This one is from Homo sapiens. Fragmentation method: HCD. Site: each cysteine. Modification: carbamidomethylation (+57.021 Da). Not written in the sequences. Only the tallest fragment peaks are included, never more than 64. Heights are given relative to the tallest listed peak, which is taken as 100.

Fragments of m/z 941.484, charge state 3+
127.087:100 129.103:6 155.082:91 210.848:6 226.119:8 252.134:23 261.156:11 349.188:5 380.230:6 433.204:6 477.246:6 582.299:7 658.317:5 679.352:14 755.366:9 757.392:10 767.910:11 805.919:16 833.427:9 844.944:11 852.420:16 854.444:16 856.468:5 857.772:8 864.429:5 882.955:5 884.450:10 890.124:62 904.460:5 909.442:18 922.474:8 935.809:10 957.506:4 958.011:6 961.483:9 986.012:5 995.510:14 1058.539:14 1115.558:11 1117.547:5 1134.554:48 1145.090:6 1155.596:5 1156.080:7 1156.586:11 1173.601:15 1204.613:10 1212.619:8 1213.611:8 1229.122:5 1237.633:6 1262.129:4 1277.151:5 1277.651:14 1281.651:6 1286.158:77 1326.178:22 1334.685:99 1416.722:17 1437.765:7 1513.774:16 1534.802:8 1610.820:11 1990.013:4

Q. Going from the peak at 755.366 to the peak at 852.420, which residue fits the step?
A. The difference is 97.054, which corresponds to proline (P), residue mass 97.053.

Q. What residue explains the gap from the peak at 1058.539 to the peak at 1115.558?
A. The separation is 57.019, consistent with glycine (G) at residue mass 57.021.

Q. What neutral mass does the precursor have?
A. The m/z less the proton mass (1.00728), all multiplied by 3, is 2821.430 Da.

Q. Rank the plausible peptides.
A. GPPPQGGNKPQGPPPPGKPQGPPPQGDNK
P(correct): 0.99
Close rivals: none close

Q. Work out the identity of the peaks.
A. {"a2": 127.087, "y1-H2O": 129.103, "b2": 155.082, "int(PQ)": 226.119, "b3": 252.134, "y2": 261.156, "b4": 349.188, "int(PPGK)": 380.230, "y4": 433.204, "b5": 477.246, "int(PQGGNK)": 582.299, "y6": 658.317, "y7": 755.366, "y15++": 757.392, "y16++": 805.919, "b9": 833.427, "b18++": 844.944, "y8": 852.420, "y17++": 854.444, "y26+++": 857.772, "y18++": 882.955, "y27+++": 890.124, "y9": 909.442, "y28+++": 922.474, "prec-NH3+++": 935.809, "b20++": 957.506, "b20++ isotope": 958.011, "b21++": 986.012, "y20++": 995.510, "b11": 1058.539, "b12": 1115.558, "y11": 1134.554, "y23++": 1145.090, "y24++": 1173.601, "b13": 1212.619, "y25-NH3++": 1229.122, "y25++": 1237.633, "y26-H2O++": 1277.151, "y26-NH3++": 1277.651, "b27++": 1281.651, "y26++": 1286.158, "y27-NH3++": 1326.178, "y27++": 1334.685, "y14": 1416.722, "y15": 1513.774, "y16": 1610.820, "y20": 1990.013}